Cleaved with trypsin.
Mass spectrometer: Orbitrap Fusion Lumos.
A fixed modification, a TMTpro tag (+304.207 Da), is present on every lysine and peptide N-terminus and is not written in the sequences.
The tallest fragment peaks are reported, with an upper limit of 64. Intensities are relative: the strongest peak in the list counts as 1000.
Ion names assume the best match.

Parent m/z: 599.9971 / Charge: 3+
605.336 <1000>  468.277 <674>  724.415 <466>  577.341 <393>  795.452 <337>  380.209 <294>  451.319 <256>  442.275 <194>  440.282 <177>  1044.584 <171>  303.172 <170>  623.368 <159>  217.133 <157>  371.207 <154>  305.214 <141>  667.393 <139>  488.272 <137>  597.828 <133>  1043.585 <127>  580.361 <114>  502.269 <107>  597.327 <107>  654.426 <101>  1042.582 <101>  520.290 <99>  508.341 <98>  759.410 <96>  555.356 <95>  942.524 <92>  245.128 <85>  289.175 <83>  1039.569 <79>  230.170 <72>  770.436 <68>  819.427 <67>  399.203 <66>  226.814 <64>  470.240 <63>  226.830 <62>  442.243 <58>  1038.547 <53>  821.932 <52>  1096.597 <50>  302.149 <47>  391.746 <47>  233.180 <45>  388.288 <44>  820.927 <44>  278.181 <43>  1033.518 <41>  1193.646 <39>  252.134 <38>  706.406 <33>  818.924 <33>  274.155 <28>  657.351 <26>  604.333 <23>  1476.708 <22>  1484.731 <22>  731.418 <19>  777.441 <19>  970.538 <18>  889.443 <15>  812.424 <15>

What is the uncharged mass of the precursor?
Neutral mass: 1796.969 Da; formula: (m/z − 1.00728) × 3.

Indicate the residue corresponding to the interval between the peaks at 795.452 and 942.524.
Here the gap is 147.072, a match for phenylalanine (F) with its residue mass of 147.068.

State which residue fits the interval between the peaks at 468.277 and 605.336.
The spacing of 137.059 matches histidine (H), whose residue mass is 137.059.

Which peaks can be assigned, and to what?
| m/z | ion |
|---|---|
| 451.319 | y1 +K |
| 580.361 | y2 +E |
| 667.393 | y3 +S |
| 724.415 | y4 +G |
| 795.452 | y5 +A |
| 942.524 | y6 +F |
| 1039.569 | y7 +P |
| 520.290 | y7²⁺ |
| 1096.597 | y8 +G |
| 1193.646 | y9 +P |
| 597.327 | y9²⁺ |
| 468.277 | b1 +Y |
| 605.336 | b2 +H |
| 303.172 | b2²⁺ |
| 759.410 | b4 +PG |
| 380.209 | b4²⁺ |
| 502.269 | b6²⁺ +PF |
| 706.406 | y4-H2O |
| 777.441 | y5-H2O |
| 371.207 | b4-H2O²⁺ |
| 440.282 | a1 |
| 577.341 | a2 |
| 731.418 | a4 |
| 217.133 | int(PF-CO) |
| 245.128 | int(PF) |
| 252.134 | int(PGP) |
| 302.149 | int(GPF) |
| 399.203 | int(PGPF) |
| 470.240 | int(PGPFA) |
| 305.214 | whole tag |
| 597.828 | y9²⁺ 13C |

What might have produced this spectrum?
YHPGPFAGSEK (very strong)

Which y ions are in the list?
y1, y2, y3, y4, y5, y6, y7, y8 and y9.

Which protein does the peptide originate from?
Putative carboxypeptidase (Bd1776, Q6MM67), residues 103 to 113.